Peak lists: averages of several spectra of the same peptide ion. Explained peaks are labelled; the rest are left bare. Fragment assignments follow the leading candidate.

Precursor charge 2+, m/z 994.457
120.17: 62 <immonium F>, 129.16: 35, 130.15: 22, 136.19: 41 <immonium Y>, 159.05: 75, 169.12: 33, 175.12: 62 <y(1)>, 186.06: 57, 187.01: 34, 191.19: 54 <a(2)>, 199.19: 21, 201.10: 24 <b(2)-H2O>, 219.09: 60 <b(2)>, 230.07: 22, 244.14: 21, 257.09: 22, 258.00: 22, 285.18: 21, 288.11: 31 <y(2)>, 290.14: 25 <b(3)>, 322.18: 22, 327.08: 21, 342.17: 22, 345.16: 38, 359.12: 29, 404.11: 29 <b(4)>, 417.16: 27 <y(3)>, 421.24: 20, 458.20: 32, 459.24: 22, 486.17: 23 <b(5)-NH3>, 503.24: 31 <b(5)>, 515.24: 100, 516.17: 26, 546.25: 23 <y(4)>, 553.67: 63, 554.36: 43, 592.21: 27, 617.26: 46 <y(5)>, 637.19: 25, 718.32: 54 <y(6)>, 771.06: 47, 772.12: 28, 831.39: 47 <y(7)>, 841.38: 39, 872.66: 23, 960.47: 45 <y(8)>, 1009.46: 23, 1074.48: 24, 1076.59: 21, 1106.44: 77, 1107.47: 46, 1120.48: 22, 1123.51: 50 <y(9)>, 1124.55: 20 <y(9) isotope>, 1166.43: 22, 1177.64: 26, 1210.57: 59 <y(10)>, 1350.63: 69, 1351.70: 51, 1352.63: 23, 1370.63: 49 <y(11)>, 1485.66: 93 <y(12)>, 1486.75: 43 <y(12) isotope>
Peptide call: AFANVDC(+57.02)SYELTAEELR
Confidence: 0.99
Modifications: carbamidomethylation on C7
Elemental formula: C85H130N22O31S
Monoisotopic mass: 1986.8993 Da
Intensity explained: 41%
Bond coverage: 15 of 16
Stretches of unproven order: A1-F2

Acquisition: Taxonomy: Zea mays. The peptide ions were fragmented by HCD. Fragment m/z values are accurate only to about 0.5.